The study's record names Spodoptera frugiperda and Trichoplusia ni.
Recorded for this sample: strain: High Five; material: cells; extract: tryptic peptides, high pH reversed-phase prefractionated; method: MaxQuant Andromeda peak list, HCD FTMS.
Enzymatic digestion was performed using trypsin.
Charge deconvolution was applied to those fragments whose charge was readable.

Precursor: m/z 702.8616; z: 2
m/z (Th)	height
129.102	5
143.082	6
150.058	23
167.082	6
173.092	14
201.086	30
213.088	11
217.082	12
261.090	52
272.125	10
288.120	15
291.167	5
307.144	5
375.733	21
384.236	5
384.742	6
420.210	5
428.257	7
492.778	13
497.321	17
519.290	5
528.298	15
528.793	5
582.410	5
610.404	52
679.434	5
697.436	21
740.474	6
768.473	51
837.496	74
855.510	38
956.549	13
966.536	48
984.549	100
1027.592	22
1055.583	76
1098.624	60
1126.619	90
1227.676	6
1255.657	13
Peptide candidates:
* RQVLLSASEAAEM	99%
Modified residues: none; Elemental formula: C58H101N17O21S; Calculated monoisotopic mass: 1403.7079 Da; Bond coverage: 10 of 12; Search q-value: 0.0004; Precursor neutral mass: 1403.709 Da; Specificity: one end was not made by the enzyme; Residues whose order the peaks leave open: R1-V3
Peak labels: 143.08 is int AA, 150.06 is y1, 173.09 is int EA-CO, 201.09 is int EA, 217.08 is int SE, 261.09 is y2-H2O, 272.13 is int EAA, 288.12 is int ASE, 375.73 is b7-H2O^2, 384.24 is b3, 384.74 is b7^2, 428.26 is b8^2, 492.78 is b9^2, 497.32 is b4, 519.29 is b10-H2O^2, 528.30 is b10^2, 582.41 is a5, 610.40 is b5, 679.43 is b6-H2O, 697.44 is b6, 740.47 is a7, 768.47 is b7, 837.50 is b8-H2O, 855.51 is b8, 956.55 is a9, 966.54 is b9-H2O, 984.55 is b9, 1027.59 is a10, 1055.58 is b10, 1098.62 is a11, 1126.62 is b11, 1227.68 is a12, 1255.66 is b12